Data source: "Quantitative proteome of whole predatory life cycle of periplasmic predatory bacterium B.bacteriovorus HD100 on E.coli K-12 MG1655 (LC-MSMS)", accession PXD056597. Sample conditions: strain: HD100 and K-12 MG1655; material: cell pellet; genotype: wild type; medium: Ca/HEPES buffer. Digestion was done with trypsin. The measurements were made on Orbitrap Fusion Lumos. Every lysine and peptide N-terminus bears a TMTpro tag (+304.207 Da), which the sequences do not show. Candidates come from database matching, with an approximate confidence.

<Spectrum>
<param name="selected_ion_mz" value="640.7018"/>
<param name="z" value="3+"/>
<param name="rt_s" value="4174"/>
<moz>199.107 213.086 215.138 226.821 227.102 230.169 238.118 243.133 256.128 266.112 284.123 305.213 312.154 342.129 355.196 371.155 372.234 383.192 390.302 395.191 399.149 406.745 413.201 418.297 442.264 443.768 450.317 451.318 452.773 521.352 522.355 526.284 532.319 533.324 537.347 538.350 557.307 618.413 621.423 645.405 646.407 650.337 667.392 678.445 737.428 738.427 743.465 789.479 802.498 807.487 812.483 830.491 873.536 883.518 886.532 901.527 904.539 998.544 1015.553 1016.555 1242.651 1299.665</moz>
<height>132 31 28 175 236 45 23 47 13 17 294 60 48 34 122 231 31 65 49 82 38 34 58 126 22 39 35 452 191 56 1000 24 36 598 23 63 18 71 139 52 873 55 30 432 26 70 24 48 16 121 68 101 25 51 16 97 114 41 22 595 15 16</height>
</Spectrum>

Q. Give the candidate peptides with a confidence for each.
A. IDLPSADPEGVAK
Conf.: 0.99

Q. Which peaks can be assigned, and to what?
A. 199.107 int PE-CO, 213.086 int DP, 227.102 int PE, 238.118 int PSA-H2O, 256.128 int PSA, 284.123 int ADP, 305.213 whole tag, 342.129 int DPE, 371.155 int PSAD, 383.192 int PEGV, 390.302 a1, 399.149 int DPEG, 413.201 int DLPS, 418.297 b1, 443.768 y6-H2O++, 451.318 y1, 452.773 y6++, 522.355 y2, 533.324 b2, 618.413 a3, 621.423 y3, 646.407 b3, 678.445 y4, 743.465 b4, 789.479 y5-H2O, 802.498 a5, 807.487 y5, 812.483 b5-H2O, 830.491 b5, 873.536 a6, 883.518 b6-H2O, 886.532 y6-H2O, 901.527 b6, 904.539 y6, 998.544 b7-H2O, 1016.555 b7, 1242.651 b9, 1299.665 b10

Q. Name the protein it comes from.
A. Elongation factor 4 (lepA, P60930), residues 135 to 147.